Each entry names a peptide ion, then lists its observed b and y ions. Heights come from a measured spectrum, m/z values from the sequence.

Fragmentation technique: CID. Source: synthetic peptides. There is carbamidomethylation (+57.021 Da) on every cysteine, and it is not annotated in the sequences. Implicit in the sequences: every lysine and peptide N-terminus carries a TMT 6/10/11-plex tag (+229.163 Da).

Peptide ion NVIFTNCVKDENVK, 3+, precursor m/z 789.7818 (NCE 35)
-----
    344.213|25 <b1+>
    376.276|25 <y1+>
    443.282|42 <b2+>
    475.344|9 <y2+>
    556.366|38 <b3+>
    589.387|20 <y3+>
    595.861|20 <y6++>
    645.395|13 <y7++>
    703.434|25 <b4+>
    718.430|64 <y4+>
    725.410|11 <y8++>
    767.944|31 <b9++>
    804.482|7 <b5+>
    825.458|100 <b10++>
    832.956|16 <y10++>
    833.457|35 <y5+>
    889.979|18 <b11++>
    906.490|78 <y11++>
    918.525|9 <b6+>
    947.001|16 <b12++>
    963.032|44 <y12++>
    996.535|36 <b13++>
    1012.566|18 <y13++>
    1078.555|7 <b7+>
    1177.624|4 <b8+>
    1190.714|9 <y6+>
    1289.783|4 <y7+>
    1649.909|4 <b10+>
-----

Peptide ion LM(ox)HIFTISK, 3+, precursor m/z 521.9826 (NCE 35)
-----
    288.700|3 <y3++>
    314.178|25 <b3++>
    339.223|4 <y4++>
    343.254|4 <b1+>
    370.720|62 <b4++>
    376.276|28 <y1+>
    412.758|9 <y5++>
    444.254|47 <b5++>
    463.308|100 <y2+>
    469.300|4 <y6++>
    490.290|8 <b2+>
    494.778|58 <b6++>
    537.829|17 <y7++>
    551.320|15 <b7++>
    576.392|35 <y3+>
    594.836|13 <b8++>
    611.347|8 <y8++>
    627.349|43 <b3+>
    677.440|52 <y4+>
    740.433|12 <b4+>
    824.508|46 <y5+>
    887.501|3 <b5+>
-----

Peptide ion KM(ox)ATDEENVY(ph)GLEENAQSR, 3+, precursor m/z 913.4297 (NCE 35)
-----
    262.151|1 <y2+>
    294.218|3 <b1++>
    367.735|2 <b2++>
    390.210|5 <y3+>
    403.254|3 <b3++>
    453.778|5 <b4++>
    461.247|9 <y4+>
    502.244|9 <y9++>
    511.291|98 <b5++>
    575.290|44 <y5+>
    587.428|7 <b1+>
    623.759|1 <y10++>
    640.334|27 <b7++>
    673.293|3 <y11++>
    697.355|100 <b8++>
    704.332|37 <y6+>
    730.314|2 <y12++>
    734.464|2 <b2+>
    746.890|50 <b9++>
    805.501|3 <b3+>
    833.375|45 <y7+>
    859.357|2 <y14++>
    868.404|34 <b10++>
    896.915|8 <b11++>
    946.459|18 <y8+>
    953.457|14 <b12++>
    1003.480|82 <y9+>
    1017.978|17 <b13++>
    1021.575|9 <b5+>
    1082.500|24 <b14++>
    1139.521|14 <b15++>
    1150.618|5 <b6+>
    1175.040|6 <b16++>
    1239.069|7 <b17++>
    1246.510|75 <y10+>
    1279.660|7 <b7+>
    1282.585|8 <b18++>
    1345.578|20 <y11+>
    1393.703|4 <b8+>
    1459.621|17 <y12+>
    1492.772|3 <b9+>
    1588.664|3 <y13+>
    1717.707|12 <y14+>
    1832.733|2 <y15+>
    1933.781|1 <y16+>
-----

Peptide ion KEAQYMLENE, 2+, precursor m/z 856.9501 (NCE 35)
-----
    539.818|17 <b5++>
    587.428|4 <b1+>
    605.339|37 <b6++>
    661.881|46 <b7++>
    716.471|5 <b2+>
    726.402|100 <b8++>
    783.424|80 <b9++>
    787.508|4 <b3+>
    798.334|2 <y6+>
    915.566|9 <b4+>
    1078.630|8 <b5+>
    1209.670|10 <b6+>
    1322.754|6 <b7+>
    1451.797|4 <b8+>
-----

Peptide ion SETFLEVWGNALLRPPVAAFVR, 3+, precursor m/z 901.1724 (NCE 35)
-----
    274.187|1 <y2+>
    317.202|4 <b1+>
    380.229|1 <y7++>
    421.256|1 <y3+>
    428.756|8 <y8++>
    446.245|16 <b2+>
    492.293|3 <y4+>
    506.806|1 <y9++>
    547.292|9 <b3+>
    563.330|8 <y5+>
    619.890|4 <y11++>
    655.409|3 <y12++>
    662.398|3 <y6+>
    694.361|28 <b4+>
    712.430|10 <y13++>
    740.941|18 <y14++>
    759.451|6 <y7+>
    807.445|29 <b5+>
    833.981|30 <y15++>
    856.504|94 <y8+>
    883.515|100 <y16++>
    923.507|48 <b14++>
    936.488|43 <b6+>
    948.036|29 <y17++>
    972.033|4 <b15++>
    1004.578|28 <y18++>
    1012.605|1 <y9+>
    1020.559|2 <b16++>
    1035.556|40 <b7+>
    1070.094|11 <b17++>
    1078.112|13 <y19++>
    1105.612|14 <b18++>
    1128.636|71 <y20++>
    1141.131|29 <b19++>
    1193.157|27 <y21++>
    1214.665|48 <b20++>
    1221.635|15 <b8+>
    1238.773|1 <y11+>
    1264.199|49 <b21++>
    1278.657|6 <b9+>
    1392.700|3 <b10+>
    1463.737|12 <b11+>
    1480.875|2 <y14+>
    1576.821|3 <b12+>
    1689.905|3 <b13+>
    1846.006|2 <b14+>
-----

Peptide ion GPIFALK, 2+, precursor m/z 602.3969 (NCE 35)
-----
    287.192|55 <b1+>
    376.276|98 <y1+>
    384.244|5 <b2+>
    459.305|4 <y6++>
    489.360|69 <y2+>
    497.328|59 <b3+>
    560.397|96 <y3+>
    644.397|77 <b4+>
    707.465|100 <y4+>
    715.434|76 <b5+>
    820.549|11 <y5+>
    828.518|54 <b6+>
    917.602|97 <y6+>
-----

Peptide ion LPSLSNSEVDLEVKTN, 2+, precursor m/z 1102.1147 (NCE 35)
-----
    343.254|15 <b1+>
    440.307|3 <b2+>
    527.339|4 <b3+>
    573.832|2 <y8++>
    591.366|8 <y3+>
    640.423|6 <b4+>
    681.869|1 <y10++>
    690.435|11 <y4+>
    727.455|7 <b5+>
    782.407|3 <y12++>
    819.477|9 <y5+>
    841.498|9 <b6+>
    882.465|2 <y14++>
    928.530|7 <b7+>
    930.991|23 <y15++>
    932.561|41 <y6+>
    985.564|48 <b14++>
    1036.088|20 <b15++>
    1047.588|26 <y7+>
    1057.573|100 <b8+>
    1146.657|6 <y8+>
    1156.641|7 <b9+>
    1271.668|31 <b10+>
    1275.699|3 <y9+>
    1362.731|6 <y10+>
    1384.752|6 <b11+>
    1476.774|4 <y11+>
    1513.795|9 <b12+>
    1563.806|10 <y12+>
    1612.863|6 <b13+>
    1676.890|1 <y13+>
    1860.975|19 <y15+>
-----

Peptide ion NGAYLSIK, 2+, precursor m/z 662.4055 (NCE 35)
-----
    344.213|36 <b1+>
    345.242|4 <y4++>
    376.276|91 <y1+>
    401.235|33 <b2+>
    426.773|1 <y5++>
    472.272|64 <b3+>
    489.360|42 <y2+>
    490.803|10 <y7++>
    576.392|100 <y3+>
    635.335|92 <b4+>
    689.476|72 <y4+>
    748.419|68 <b5+>
    835.451|54 <b6+>
    852.539|73 <y5+>
    923.576|21 <y6+>
    948.535|24 <b7+>
    980.598|56 <y7+>
-----

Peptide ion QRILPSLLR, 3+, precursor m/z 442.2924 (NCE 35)
-----
    175.119|21 <y1+>
    257.669|34 <b2++>
    288.203|2 <y2+>
    293.190|17 <y5++>
    314.211|9 <b3++>
    349.732|2 <y6++>
    358.229|5 <b1+>
    370.753|17 <b4++>
    401.287|5 <y3+>
    406.274|2 <y7++>
    419.279|6 <b5++>
    462.795|23 <b6++>
    484.324|2 <y8++>
    488.319|12 <y4+>
    514.330|3 <b2+>
    519.337|54 <b7++>
    575.879|72 <b8++>
    585.372|100 <y5+>
    627.414|1 <b3+>
    698.456|9 <y6+>
    740.498|2 <b4+>
    811.540|9 <y7+>
    924.583|2 <b6+>
    1037.667|4 <b7+>
-----

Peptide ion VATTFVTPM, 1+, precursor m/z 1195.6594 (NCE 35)
-----
    400.276|3 <b2+>
    501.323|6 <b3+>
    602.371|13 <b4+>
    749.440|35 <b5+>
    848.508|71 <b6+>
    949.556|100 <b7+>
    1046.608|1 <b8+>
-----

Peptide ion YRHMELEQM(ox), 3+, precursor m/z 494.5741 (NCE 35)
-----
    166.053|10 <y1+>
    294.112|3 <y2+>
    343.700|1 <b3++>
    409.221|2 <b4++>
    473.742|36 <b5++>
    530.284|19 <b6++>
    594.805|68 <b7++>
    658.835|100 <b8++>
-----

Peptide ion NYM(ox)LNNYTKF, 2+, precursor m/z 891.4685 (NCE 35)
-----
    344.213|19 <b1+>
    507.276|23 <b2+>
    508.274|4 <y6++>
    523.344|23 <y2+>
    564.816|1 <y7++>
    624.392|24 <y3+>
    654.312|13 <b3+>
    719.866|1 <y9++>
    767.396|18 <b4+>
    787.455|24 <y4+>
    808.929|100 <b9++>
    881.439|5 <b5+>
    901.498|19 <y5+>
    995.482|10 <b6+>
    1015.541|34 <y6+>
    1128.625|24 <y7+>
    1158.545|11 <b7+>
    1259.593|11 <b8+>
    1275.661|11 <y8+>
    1438.724|9 <y9+>
-----